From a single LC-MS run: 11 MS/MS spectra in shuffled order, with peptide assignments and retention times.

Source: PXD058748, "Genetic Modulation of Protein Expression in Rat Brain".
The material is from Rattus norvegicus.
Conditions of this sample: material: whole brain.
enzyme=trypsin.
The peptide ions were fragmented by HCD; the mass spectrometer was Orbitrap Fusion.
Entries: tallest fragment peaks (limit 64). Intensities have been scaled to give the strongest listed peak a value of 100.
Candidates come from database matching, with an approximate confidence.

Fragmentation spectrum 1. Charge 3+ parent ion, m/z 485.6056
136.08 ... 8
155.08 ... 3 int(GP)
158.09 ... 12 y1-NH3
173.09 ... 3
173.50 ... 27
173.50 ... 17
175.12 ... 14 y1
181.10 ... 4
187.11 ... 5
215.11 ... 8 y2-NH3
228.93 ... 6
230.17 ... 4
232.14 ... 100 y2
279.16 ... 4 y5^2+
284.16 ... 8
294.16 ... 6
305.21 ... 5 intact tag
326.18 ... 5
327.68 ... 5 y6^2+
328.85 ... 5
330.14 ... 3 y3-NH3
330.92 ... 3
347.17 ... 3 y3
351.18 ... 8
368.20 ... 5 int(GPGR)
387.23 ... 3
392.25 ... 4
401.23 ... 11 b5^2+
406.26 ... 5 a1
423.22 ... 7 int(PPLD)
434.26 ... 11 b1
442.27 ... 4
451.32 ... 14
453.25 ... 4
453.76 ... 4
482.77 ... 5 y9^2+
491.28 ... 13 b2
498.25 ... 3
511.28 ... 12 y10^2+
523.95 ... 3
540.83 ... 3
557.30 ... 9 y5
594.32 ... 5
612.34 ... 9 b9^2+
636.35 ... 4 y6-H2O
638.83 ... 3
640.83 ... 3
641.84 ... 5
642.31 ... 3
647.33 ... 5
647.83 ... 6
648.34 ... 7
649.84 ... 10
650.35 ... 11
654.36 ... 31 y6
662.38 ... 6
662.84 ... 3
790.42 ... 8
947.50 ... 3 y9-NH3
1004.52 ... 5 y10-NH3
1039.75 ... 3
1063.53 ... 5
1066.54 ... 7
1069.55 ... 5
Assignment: (+304.21)-EGPGRPPLDGR
Confidence: firm, 99%
Eluted at 18.9 min

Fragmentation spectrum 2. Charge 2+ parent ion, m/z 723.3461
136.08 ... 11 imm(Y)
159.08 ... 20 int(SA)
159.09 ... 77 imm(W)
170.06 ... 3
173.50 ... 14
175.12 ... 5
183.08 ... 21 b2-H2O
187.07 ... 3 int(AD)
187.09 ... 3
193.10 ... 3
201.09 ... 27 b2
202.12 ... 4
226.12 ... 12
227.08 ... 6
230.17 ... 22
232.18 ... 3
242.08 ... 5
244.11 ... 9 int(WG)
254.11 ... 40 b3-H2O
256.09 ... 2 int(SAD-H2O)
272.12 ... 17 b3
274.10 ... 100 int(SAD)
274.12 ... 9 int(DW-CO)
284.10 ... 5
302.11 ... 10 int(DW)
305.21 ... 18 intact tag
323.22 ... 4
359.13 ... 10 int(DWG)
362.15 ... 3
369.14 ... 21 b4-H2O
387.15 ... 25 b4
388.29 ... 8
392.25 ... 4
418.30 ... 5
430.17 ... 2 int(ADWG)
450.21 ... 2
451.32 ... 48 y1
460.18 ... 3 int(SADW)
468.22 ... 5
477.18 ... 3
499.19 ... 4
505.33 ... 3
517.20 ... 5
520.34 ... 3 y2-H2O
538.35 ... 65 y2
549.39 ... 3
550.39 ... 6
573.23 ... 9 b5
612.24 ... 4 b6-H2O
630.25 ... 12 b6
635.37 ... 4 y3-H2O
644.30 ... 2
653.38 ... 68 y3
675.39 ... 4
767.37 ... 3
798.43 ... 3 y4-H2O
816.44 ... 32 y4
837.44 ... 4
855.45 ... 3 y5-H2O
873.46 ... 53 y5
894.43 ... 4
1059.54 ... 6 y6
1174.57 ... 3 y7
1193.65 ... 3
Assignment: (+42.01)-ASADWGYDSK(+304.21)
Confidence: firm, 99%
Eluted at 46.5 min

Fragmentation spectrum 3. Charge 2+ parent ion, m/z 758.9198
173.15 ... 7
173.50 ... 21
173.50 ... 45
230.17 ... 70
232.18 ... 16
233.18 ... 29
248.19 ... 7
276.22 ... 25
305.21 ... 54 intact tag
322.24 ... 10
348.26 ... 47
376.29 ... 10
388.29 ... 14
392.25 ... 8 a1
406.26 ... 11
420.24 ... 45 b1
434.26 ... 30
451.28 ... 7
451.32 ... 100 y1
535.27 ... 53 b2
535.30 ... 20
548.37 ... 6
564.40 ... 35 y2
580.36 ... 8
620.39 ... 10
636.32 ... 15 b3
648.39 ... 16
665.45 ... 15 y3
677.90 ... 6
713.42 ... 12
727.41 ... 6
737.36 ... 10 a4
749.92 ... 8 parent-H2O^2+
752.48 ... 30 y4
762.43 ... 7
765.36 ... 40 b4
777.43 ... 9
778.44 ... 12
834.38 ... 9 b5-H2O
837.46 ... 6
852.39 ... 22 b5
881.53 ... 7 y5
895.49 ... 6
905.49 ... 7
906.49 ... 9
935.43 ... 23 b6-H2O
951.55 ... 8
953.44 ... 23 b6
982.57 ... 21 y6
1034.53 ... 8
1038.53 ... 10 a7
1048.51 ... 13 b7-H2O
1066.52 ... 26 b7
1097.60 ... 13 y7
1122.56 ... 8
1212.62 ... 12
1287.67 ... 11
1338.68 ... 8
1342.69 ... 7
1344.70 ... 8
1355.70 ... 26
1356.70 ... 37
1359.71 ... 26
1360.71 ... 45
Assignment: (+304.21)-DDTESTLK(+304.21)
Confidence: firm, 99%
Eluted at 25.6 min

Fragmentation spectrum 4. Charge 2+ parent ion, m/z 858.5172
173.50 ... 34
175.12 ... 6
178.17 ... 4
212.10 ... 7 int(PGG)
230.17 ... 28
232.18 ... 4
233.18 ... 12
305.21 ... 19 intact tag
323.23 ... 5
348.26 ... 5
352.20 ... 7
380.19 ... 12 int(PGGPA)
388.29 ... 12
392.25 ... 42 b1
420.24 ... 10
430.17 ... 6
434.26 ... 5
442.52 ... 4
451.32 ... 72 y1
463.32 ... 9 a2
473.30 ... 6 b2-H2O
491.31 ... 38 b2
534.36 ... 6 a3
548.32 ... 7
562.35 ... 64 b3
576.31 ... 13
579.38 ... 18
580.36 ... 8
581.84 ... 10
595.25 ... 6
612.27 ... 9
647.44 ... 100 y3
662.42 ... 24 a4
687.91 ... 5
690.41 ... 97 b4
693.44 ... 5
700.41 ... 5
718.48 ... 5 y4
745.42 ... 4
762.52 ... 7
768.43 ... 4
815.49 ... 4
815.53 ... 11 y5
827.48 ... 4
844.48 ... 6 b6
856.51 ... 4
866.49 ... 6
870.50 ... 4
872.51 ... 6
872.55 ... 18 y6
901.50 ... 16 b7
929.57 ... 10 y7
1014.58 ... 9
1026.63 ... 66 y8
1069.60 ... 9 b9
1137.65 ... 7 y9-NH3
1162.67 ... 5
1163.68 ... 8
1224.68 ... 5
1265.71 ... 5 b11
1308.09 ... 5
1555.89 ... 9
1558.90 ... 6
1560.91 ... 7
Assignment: (+304.21)-SVAQPGGPAPVK(+304.21)
Confidence: firm, 99%
Eluted at 33.6 min

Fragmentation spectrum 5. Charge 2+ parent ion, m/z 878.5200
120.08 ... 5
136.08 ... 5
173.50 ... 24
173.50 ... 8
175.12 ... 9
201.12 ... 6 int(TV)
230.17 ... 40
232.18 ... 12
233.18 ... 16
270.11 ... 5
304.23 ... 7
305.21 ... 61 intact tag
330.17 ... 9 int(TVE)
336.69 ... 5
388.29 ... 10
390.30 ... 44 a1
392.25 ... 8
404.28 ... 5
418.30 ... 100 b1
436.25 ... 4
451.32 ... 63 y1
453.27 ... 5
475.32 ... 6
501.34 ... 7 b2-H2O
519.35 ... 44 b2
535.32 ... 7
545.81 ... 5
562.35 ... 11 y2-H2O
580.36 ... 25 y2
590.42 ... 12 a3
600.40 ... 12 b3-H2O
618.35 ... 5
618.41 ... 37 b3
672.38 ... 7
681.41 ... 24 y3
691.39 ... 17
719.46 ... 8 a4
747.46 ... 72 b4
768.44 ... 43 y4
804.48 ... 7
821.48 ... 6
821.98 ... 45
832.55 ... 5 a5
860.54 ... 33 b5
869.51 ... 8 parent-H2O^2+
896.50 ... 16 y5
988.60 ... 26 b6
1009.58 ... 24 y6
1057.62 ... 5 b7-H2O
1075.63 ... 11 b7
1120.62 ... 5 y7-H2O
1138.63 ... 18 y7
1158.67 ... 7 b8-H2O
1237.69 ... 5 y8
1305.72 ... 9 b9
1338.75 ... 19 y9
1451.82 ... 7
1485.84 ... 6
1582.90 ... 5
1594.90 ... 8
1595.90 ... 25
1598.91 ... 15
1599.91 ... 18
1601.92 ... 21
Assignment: (+304.21)-ITVELQSTEK(+304.21)
Confidence: firm, 99%
Eluted at 61.0 min

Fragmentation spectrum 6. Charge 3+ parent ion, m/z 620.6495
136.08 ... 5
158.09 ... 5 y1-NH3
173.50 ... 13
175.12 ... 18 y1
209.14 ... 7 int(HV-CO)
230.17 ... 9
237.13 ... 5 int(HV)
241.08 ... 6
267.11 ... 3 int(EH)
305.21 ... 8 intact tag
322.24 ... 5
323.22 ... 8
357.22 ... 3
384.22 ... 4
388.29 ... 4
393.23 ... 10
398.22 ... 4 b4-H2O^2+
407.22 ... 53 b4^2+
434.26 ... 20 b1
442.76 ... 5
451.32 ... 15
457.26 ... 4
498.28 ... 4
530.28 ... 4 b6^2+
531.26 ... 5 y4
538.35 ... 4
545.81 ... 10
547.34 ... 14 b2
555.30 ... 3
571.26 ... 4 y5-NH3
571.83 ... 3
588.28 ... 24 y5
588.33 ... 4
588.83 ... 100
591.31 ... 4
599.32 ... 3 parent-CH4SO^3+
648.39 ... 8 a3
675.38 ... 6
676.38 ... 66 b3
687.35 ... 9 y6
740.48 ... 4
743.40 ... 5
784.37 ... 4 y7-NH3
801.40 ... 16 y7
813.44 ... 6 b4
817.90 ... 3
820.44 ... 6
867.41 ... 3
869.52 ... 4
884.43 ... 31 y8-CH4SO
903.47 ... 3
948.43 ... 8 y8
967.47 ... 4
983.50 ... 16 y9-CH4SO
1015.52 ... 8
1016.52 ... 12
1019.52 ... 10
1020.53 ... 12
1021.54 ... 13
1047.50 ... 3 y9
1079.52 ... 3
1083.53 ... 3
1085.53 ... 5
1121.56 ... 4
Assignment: (+304.21)-EIEHVM(+15.99)NVGNQNR
Confidence: firm, 99%
Eluted at 22.0 min

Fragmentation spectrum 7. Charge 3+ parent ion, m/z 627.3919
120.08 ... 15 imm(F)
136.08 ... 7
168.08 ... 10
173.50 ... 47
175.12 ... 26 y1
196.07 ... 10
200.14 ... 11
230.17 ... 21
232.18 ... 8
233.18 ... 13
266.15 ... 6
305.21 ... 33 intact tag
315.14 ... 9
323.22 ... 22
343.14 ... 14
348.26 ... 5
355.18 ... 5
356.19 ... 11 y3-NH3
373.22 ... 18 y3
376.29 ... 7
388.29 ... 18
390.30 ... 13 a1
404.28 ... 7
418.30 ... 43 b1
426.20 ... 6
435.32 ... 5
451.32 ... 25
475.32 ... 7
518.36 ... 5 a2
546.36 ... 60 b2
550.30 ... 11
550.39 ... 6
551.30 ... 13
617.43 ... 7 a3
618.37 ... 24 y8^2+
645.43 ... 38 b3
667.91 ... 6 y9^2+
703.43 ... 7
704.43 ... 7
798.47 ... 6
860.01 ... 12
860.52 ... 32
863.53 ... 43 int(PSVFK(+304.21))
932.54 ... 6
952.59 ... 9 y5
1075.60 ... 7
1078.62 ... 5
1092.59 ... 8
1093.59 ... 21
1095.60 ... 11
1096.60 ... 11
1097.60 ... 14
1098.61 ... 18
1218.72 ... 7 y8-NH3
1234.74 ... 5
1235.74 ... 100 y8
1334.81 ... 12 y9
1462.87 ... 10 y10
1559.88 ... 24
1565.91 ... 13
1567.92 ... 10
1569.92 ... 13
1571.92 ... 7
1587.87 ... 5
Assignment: (+304.21)-LQVPSVFK(+304.21)PTR
Confidence: firm, 99%
Eluted at 75.2 min

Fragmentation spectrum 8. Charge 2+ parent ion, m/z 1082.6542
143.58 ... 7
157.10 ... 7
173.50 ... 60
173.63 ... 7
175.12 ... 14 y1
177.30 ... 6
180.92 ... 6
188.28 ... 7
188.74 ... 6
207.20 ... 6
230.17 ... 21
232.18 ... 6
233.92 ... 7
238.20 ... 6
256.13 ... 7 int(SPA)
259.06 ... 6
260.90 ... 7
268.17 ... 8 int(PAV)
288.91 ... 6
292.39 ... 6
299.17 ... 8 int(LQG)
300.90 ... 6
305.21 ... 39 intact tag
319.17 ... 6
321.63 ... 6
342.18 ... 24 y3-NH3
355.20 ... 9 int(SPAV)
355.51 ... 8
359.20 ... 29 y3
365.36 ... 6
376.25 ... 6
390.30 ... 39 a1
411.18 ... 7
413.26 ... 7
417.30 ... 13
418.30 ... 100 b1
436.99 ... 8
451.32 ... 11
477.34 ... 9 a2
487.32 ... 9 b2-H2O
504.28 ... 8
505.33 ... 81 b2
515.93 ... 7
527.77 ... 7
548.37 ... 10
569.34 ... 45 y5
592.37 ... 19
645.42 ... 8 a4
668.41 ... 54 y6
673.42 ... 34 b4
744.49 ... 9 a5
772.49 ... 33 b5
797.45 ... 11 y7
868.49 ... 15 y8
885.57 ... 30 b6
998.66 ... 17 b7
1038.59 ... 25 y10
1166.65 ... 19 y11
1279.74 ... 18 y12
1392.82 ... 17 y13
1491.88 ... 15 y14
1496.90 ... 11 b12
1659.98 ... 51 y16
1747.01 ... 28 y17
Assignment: (+304.21)-LSPAVLLQGLAEVPIPSR
Confidence: firm, 99%
Eluted at 100.8 min

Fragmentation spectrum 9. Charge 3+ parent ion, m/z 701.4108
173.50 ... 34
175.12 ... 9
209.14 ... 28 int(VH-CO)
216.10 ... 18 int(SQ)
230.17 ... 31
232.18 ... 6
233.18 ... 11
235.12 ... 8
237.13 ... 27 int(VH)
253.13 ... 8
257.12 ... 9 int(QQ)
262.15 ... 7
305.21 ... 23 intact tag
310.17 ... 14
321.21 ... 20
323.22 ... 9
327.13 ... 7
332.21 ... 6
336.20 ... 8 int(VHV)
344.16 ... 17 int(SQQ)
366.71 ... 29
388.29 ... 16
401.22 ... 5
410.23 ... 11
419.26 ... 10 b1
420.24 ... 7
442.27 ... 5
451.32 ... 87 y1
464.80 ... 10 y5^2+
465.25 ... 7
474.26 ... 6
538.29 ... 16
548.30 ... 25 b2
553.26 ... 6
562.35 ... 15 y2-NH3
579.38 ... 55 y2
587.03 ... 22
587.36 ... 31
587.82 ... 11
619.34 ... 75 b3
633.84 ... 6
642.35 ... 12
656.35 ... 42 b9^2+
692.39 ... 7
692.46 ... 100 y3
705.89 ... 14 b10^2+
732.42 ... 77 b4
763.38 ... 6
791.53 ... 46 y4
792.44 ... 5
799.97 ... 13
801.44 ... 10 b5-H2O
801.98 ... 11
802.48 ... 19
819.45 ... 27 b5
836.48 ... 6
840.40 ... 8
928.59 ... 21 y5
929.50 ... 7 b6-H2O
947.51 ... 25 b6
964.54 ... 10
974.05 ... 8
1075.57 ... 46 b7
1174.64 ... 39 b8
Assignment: (+304.21)-NEAISQQVHVLQK(+304.21)
Confidence: firm, 99%
Eluted at 49.7 min

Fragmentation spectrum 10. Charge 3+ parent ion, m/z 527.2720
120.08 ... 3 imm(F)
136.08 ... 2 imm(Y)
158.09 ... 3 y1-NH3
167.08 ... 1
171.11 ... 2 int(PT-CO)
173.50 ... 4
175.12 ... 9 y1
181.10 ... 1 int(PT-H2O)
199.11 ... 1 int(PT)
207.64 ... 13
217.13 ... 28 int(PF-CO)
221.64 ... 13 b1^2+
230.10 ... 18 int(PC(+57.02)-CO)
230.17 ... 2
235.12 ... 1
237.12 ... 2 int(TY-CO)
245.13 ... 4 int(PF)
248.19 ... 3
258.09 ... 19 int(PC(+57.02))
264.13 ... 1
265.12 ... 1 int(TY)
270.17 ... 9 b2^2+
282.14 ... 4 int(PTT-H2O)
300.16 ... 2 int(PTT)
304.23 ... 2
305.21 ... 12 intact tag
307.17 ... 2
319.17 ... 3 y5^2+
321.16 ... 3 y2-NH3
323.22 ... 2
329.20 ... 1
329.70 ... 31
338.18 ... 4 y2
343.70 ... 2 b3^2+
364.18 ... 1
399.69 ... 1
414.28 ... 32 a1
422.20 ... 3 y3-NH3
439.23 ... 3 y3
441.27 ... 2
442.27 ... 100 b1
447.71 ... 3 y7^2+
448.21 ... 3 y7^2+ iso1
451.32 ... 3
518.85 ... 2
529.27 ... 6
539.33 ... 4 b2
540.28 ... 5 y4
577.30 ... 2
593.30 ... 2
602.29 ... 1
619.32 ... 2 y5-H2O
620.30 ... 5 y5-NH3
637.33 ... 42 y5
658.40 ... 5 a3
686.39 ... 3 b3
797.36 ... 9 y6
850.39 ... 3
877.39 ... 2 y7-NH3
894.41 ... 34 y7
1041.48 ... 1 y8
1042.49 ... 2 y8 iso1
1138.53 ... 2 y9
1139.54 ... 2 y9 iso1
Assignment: (+304.21)-HPFPC(+57.02)PTTYR
Confidence: firm, 99%
Eluted at 31.4 min

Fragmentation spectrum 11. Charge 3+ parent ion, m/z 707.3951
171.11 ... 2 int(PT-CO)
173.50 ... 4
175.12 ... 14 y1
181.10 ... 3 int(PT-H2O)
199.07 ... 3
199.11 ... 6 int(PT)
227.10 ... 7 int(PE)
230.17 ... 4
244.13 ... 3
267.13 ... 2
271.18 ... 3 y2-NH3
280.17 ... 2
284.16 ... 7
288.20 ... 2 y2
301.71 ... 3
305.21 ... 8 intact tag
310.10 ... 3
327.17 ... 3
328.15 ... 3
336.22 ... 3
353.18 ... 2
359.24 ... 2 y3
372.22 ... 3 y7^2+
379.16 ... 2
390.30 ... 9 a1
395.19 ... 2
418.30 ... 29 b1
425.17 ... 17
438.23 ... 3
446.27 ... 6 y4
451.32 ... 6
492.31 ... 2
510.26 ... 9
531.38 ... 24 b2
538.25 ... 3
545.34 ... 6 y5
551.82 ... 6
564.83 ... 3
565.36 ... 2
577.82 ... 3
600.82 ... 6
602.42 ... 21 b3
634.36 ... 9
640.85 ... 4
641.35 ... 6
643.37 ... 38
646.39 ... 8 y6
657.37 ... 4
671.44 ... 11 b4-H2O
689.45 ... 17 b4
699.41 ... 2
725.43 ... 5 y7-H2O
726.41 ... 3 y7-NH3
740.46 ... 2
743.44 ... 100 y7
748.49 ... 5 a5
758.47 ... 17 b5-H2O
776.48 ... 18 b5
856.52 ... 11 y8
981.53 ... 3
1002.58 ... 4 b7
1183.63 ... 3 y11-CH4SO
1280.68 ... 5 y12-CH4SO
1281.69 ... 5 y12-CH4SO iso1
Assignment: (+304.21)-IIASSPEM(+15.99)DLPTVSALR
Confidence: good, 90%
Eluted at 71.5 min